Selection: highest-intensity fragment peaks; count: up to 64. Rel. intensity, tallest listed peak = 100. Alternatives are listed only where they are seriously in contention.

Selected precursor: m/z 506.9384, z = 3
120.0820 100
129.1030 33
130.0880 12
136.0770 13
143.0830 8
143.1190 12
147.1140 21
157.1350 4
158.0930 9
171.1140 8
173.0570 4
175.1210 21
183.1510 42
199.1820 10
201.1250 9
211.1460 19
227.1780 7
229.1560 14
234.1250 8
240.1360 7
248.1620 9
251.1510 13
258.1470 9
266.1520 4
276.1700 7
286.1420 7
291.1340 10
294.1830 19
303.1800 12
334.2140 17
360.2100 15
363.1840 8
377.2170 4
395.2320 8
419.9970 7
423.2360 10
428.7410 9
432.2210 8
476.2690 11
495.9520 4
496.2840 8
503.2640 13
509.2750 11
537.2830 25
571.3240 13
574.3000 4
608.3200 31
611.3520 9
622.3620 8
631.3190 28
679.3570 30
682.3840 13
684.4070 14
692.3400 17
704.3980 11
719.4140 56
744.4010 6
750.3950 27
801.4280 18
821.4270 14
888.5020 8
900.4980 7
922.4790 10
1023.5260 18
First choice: N[Deamidated]GIPLTTAAAANFTR (prob. 95%)
Modifications: deamidation on N1
Elemental formula: C66H107N19O22
Theoretical neutral mass: 1517.7838 Da
Intensity explained: 36%
Protein: Proteasome subunit beta type-2-A (PBD1, O23714)
Precursor neutral mass: 1517.793 Da
Stretches of unproven order: N1-G2, P4-L5
Fragment ions: y1 175.1210, y2 276.1700, y3 423.2360, y4 537.2830, y5 608.3200, y6 679.3570, y7 750.3950, y8 821.4270, y9 922.4790, y10 1023.5260, b2 173.0570, b3 286.1420, b5 496.2840, y1-NH3 158.0930, y10-H2O++ 503.2640, a3 258.1470, F immonium 120.0820

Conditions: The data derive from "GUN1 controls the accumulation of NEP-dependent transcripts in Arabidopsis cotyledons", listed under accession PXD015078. Sample organism: Arabidopsis thaliana. Experimental condition: strain: Col-0; genotype: wild type; material: seedlings (cotyledons); treatment: lincomycin; time: 6 days after sowing; extract: soluble protein fraction. Protease used: trypsin. What were the spectra measured on? Q Exactive.